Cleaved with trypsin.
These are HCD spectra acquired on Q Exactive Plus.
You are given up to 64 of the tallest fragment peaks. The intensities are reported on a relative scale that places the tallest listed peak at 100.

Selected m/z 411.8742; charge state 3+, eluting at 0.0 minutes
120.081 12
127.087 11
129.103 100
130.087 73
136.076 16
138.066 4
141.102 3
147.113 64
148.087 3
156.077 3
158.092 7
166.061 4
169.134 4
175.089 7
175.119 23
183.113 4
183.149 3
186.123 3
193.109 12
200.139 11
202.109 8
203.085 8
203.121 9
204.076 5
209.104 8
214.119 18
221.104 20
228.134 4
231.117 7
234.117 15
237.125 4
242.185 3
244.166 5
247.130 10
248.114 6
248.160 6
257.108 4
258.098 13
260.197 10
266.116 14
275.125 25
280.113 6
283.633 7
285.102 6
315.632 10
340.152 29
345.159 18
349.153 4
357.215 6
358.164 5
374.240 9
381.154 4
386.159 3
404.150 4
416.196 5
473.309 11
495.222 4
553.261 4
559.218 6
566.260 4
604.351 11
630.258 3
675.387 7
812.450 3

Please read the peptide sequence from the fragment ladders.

With a charge of 3+, the precursor at m/z 411.8742 amounts to 1232.601 Da as a neutral molecule.

The y ions, taken from the C-terminus, build up from water plus a proton (19.018):
y1 147.113: +128.095 = K
y 473.309: +326.196 = an open gap
y 604.351: +131.042 = M
y 675.387: +71.036 = A
y 812.450: +137.063 = H
Going from the last y ion to the whole peptide (MH+): 421.16 = an open gap

With a proton (1.007) as the starting point, the b ladder from the N-terminus reads:
b2 275.125: +274.118 = tentatively H + H
b4 559.218: +284.093 = a gap consistent with H + M(+15.99)
b5 630.258: +71.040 = A

b 275.125 plus y 812.450 differs from the neutral mass plus two protons by 147.04 = M(+15.99)

Together the steps give <gap 274.118>M(ox)HAM<gap 326.196>K, with each open stretch written as its mass.

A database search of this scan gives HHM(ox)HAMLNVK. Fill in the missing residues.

Gap 274.118 -> HH (274.118)
Gap 326.196 -> LNV (326.195)
Peptide mass: 1232.591 Da (calculated).

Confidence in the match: probable
Peak annotations:
y1-H2O 129.103
y1-NH3 130.087
y1 147.113
b2 275.125
y4 473.309
y5 604.351
b5(2+) 315.632
a2 247.130
y6 675.387
b4 559.218
b4(2+) 280.113
b3-CH4SO 358.164
b6(2+) 381.154
b4-CH4SO 495.222
b2(2+) 138.066
b3-H2O 404.150
b5-CH4SO 566.260
b5 630.258
y7 812.450